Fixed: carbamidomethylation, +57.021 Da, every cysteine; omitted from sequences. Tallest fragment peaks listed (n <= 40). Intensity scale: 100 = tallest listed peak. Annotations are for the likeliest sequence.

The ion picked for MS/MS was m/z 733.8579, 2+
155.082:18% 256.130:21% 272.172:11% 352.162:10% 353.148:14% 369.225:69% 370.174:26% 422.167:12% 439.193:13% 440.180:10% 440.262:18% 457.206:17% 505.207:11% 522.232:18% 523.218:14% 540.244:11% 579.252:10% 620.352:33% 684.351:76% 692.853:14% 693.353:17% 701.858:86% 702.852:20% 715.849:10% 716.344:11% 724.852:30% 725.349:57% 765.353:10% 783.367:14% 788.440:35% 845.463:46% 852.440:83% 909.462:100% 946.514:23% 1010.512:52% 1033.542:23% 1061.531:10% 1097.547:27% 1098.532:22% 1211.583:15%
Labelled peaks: 272.172: y2 +PR, 369.225: y3 +P, 440.262: y4 +A, 684.351: y6 +PM[Oxidation], 852.440: y8 +PA, 909.462: y9 +G, 1010.512: y10 +T, 1097.547: y11 +S, 1211.583: y12 +N, 155.082: b2 +PG, 256.130: b3 +T, 370.174: b4 +N, 457.206: b5 +S, 783.367: b9, 620.352: y6-64, 788.440: y8-64, 845.463: y9-64, 946.514: y10-64, 1033.542: y11-64, 352.162: b4-18, 353.148: b4-17, 439.193: b5-18, 440.180: b5-17, 540.244: b6-18, 765.353: b9-18, 701.858: prec-64^2, 724.852: prec-18^2, 725.349: prec-17^2
Best hit: PGTNSTGPAPM[Oxidation]APPR, probability 99%
Mods: oxidation on M11
Formula: C61H99N19O21S
Error: +2.0 ppm
Taxon: Homo sapiens
Residues whose order the peaks leave open: P1-G2, P8-A9, P10-M11, P14-R15

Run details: The sample was taken from Homo sapiens. The peptides result from digestion with trypsin. Fragmentation was done with HCD.